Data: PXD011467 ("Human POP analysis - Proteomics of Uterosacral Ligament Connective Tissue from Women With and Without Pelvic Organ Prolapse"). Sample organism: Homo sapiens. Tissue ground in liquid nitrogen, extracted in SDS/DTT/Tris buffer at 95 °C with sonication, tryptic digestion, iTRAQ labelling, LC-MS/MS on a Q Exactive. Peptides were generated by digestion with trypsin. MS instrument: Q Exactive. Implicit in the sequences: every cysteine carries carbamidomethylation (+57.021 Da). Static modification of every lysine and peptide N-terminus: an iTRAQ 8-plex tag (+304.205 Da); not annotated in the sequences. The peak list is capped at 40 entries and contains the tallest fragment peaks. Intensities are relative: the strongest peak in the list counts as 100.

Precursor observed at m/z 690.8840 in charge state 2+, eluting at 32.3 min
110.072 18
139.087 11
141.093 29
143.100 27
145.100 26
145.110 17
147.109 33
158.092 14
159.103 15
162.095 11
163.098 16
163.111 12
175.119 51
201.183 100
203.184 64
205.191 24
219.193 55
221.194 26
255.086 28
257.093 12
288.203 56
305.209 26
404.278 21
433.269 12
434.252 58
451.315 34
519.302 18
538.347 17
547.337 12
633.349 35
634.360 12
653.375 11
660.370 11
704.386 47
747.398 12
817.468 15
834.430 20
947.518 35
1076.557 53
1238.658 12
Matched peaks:
175.119: y1
288.203: y2
660.370: y6
747.398: y7
834.430: y8
947.518: y9
434.252: b1
547.337: b2
634.360: b3
158.092: y1-NH3
704.386: b4-NH3
1076.557: b8-NH3
Candidate sequences:
  Q(+0.98)LSSGVSEIR - 0.99
Formula: C51[13C]7H101N16[15N]O21 | Calculated mass: 1379.7563 Da | Precursor mass error: -2.1 ppm | Organism: Homo sapiens